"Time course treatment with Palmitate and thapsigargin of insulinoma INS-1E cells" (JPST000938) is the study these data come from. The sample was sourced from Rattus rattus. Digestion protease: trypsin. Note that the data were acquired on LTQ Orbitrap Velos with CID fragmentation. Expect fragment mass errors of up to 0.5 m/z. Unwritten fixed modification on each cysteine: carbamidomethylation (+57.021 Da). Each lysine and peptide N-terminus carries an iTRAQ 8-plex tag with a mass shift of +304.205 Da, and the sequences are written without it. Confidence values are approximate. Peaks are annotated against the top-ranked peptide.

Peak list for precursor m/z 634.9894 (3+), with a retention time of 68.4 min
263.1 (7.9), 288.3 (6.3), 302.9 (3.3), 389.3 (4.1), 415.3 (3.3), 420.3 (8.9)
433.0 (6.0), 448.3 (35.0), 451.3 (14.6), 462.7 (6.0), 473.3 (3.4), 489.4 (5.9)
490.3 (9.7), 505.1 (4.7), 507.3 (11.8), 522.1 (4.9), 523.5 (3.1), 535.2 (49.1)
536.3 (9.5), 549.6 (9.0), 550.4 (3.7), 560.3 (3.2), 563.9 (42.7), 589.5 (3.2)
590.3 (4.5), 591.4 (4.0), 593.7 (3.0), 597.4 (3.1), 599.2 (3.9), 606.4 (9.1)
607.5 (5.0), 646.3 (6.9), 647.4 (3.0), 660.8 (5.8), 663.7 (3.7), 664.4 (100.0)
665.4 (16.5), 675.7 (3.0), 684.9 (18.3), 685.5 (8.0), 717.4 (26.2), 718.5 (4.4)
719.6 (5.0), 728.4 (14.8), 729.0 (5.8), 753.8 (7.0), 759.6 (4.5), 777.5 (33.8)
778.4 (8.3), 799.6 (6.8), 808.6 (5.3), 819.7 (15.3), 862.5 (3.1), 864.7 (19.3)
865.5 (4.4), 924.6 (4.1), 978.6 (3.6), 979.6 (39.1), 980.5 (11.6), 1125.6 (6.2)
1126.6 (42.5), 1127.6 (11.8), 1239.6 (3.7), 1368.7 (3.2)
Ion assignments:
288.3 → y2
389.3 → y6²⁺
420.3 → b1
448.3 → y3
462.7 → y7²⁺
489.4 → b2-H2O
490.3 → b6²⁺
507.3 → b2
535.2 → y4
536.3 → y4 13C
563.9 → b7²⁺
646.3 → y5-H2O
664.4 → y5
665.4 → y5 13C
684.9 → b9²⁺
717.4 → b4
718.5 → b4 13C
728.4 → b10²⁺
777.5 → y6
778.4 → y6 13C
799.6 → b11-H2O²⁺
808.6 → b11²⁺
864.7 → b5
865.5 → b5 13C
924.6 → y7
979.6 → b6
980.5 → b6 13C
1126.6 → b7
1127.6 → b7 13C
1239.6 → b8
1368.7 → b9
Peptide matches:
1. DSPLFDFIESCLR 99%
Modified residues: only the fixed ones | Molecular formula: C78[13C]7H131N20[15N]O26S | Monoisotopic mass: 1901.9500 Da | Intensity explained: 76% | Bonds covered: 10 of 12 | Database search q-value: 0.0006 | Neutral mass: 1901.946 Da | Order not shown by the fragments: P3-L4, L12-R13